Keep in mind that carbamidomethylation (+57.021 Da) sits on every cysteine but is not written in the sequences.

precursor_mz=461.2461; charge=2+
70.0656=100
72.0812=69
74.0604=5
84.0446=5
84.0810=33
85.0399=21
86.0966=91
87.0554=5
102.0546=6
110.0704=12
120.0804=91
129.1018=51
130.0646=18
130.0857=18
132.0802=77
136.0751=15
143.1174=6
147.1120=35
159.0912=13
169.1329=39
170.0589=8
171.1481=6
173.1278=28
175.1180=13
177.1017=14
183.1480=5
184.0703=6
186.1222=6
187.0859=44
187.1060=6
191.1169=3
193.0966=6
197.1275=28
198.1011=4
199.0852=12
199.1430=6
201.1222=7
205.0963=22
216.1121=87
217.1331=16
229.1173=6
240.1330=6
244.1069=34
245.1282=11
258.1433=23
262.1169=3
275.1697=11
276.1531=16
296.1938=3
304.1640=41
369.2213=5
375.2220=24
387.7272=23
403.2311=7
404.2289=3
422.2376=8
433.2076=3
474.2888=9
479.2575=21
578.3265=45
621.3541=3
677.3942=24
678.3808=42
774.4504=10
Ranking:
1) GWGFVVEK [near certain, 99%]
Matched intensity: 43% | Cleavages seen: 6 of 7 | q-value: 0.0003 | Precursor neutral mass: 920.478 Da
Identified fragments: 147.11 -> y(1), 276.15 -> y(2), 375.22 -> y(3), 474.29 -> y(4), 621.35 -> y(5), 678.38 -> y(6), 244.11 -> b(2), 129.10 -> y(1)-H2O, 130.09 -> y(1)-NH3, 258.14 -> y(2)-H2O, 216.11 -> a(2), 304.16 -> internal GFV, 403.23 -> internal GFVV, 72.08 -> Imm-V, 84.04 -> Imm-E-H2O, 84.08 -> Imm-K-NH3, 102.05 -> Imm-E, 120.08 -> Imm-F, 159.09 -> Imm-W
Probably mixed in: FPVVGFGAK, charge 2, m/z 461.26; its peaks: 245.13 -> b(2), 275.17 -> y(3), 422.24 -> y(4), 479.26 -> y(5), 578.33 -> y(6), 677.39 -> y(7), 774.45 -> y(8)

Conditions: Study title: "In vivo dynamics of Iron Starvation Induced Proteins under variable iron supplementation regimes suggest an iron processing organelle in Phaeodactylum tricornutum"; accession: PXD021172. The sample was taken from Phaeodactylum tricornutum. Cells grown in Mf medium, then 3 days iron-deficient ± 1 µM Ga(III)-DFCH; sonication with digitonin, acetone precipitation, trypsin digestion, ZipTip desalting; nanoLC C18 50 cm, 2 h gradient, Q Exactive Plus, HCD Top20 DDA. Digestion enzyme: trypsin. Which instrument? Q Exactive Plus.